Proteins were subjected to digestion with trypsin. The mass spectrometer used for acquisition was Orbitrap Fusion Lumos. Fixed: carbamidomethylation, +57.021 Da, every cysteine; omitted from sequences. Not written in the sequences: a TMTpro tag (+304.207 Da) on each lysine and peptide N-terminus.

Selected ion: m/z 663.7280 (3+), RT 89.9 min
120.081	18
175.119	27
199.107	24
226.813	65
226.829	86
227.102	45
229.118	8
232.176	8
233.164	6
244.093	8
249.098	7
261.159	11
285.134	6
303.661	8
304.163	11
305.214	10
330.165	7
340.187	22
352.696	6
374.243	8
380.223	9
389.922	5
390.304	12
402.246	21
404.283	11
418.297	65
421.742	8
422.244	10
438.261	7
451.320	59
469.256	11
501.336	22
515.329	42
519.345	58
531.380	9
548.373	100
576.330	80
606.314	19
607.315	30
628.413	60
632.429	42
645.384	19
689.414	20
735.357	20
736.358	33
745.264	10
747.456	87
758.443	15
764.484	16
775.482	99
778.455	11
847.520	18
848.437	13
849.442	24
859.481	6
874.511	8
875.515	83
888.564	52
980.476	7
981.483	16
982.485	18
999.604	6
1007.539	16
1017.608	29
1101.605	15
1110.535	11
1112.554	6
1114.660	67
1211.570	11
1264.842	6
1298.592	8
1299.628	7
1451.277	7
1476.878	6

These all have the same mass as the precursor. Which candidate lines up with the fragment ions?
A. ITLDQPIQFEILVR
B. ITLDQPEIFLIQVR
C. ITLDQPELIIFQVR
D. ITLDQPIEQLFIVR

Answer: B

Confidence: 99%
Peaks accounted for:
m/z 775.482: y6
m/z 747.456: b4
m/z 875.515: b5
m/z 1114.660: y9
m/z 418.297: b1
m/z 628.413: y5
m/z 519.345: b2
m/z 888.564: y7
m/z 227.102: int(PE)
m/z 515.329: y4
m/z 632.429: b3
m/z 1017.608: y8
m/z 175.119: y1
m/z 199.107: int(PE-28)
m/z 501.336: b2-18
m/z 340.187: int(PEI)
m/z 402.246: y3
m/z 847.520: a5
m/z 120.081: imm(F)
m/z 1101.605: b7
m/z 390.304: a1
m/z 261.159: int(IF)
m/z 305.214: whole tag
m/z 244.093: int(DQ)
m/z 229.118: int(LD)
m/z 374.243: int(IFL)
m/z 330.165: int(TLD)
m/z 233.164: int(IF-28)
m/z 999.604: y8-18
Probable second peptide in the scan: VGDLSTEMIEHFFR, 3+, precursor 662.34. Ions: y3 469.256, b3 576.330, y4 606.314, b4 689.414, y5 735.357, y6 848.437